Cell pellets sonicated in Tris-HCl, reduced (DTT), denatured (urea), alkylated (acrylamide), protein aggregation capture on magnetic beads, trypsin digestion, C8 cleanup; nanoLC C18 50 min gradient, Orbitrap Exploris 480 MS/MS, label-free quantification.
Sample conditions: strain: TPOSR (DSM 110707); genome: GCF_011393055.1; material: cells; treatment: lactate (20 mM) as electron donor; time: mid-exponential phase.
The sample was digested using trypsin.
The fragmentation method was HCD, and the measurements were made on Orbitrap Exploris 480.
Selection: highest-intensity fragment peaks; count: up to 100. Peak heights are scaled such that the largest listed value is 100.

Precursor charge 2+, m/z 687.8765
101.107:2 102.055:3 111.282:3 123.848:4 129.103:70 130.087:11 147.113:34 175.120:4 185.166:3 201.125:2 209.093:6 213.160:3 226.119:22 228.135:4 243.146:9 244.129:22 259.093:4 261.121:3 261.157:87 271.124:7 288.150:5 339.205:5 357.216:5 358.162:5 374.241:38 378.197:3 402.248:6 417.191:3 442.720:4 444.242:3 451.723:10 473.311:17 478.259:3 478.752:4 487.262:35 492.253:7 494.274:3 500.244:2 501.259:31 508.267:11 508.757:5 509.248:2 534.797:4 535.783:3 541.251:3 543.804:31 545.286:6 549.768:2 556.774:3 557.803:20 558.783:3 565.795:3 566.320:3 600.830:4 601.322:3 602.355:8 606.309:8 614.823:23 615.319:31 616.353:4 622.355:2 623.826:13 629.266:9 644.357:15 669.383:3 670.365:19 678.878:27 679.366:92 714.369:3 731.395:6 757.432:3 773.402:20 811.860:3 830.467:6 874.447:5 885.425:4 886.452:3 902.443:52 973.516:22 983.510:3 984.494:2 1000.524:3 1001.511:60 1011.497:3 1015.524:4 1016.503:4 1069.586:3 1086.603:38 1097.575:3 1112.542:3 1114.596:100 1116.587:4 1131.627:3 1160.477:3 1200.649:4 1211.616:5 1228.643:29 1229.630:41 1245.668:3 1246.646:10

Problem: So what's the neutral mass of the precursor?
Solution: First m/z − 1.00728, then × 2: 1373.738 Da.

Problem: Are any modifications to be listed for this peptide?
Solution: Modifications to report: none.

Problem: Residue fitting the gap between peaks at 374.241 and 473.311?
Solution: Gap 99.070: valine (V), residue mass 99.068.

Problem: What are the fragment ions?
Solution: y1 (147.113) | y2 (261.157) | y3 (374.241) | y4 (473.311) | y5 (602.355) | y6 (731.395) | y7 (830.467) | y10++ (622.355) | b2 (288.150) | b3 (417.191) | b4 (545.286) | b5 (644.357) | b6 (773.402) | b7 (902.443) | b7++ (451.723) | b8 (1001.511) | b8++ (501.259) | b9 (1114.596) | b9++ (557.803) | b10 (1228.643) | b10++ (614.823) | y1-H2O (129.103) | y1-NH3 (130.087) | y2-H2O (243.146) | y2-NH3 (244.129) | y3-NH3 (357.216) | y6-NH3 (714.369) | y9-H2O (1069.586) | b2-NH3 (271.124) | b6-H2O++ (378.197) | b7-H2O++ (442.720) | b8-H2O (983.510) | b8-NH3 (984.494) | b8-H2O++ (492.253) | b9-NH3 (1097.575) | b10-NH3 (1211.616) | b10-NH3++ (606.309) | a7 (874.447) | a8 (973.516) | a9 (1086.603) | a10 (1200.649) | prec-H2O++ (678.878) | prec-NH3++ (679.366) | internal VL-CO (185.166) | internal VL (213.160) | internal LN (228.135) | internal EE (259.093) | internal VEE (358.162) | immonium K (101.107) | immonium E (102.055) | b10++ isotope (615.319)

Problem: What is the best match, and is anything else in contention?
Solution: MREKVEEVLNK (near certain)

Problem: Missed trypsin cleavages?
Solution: 2: after R2 and K4.

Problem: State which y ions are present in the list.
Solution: y1, y2, y3, y4, y5, y6, y7 and y10.

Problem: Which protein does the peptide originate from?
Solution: NifU-like domain-containing protein (SAMN02745219_02344, A0A1M6IIW1, Desulfofundulus thermosubterraneus), residues 1 to 11.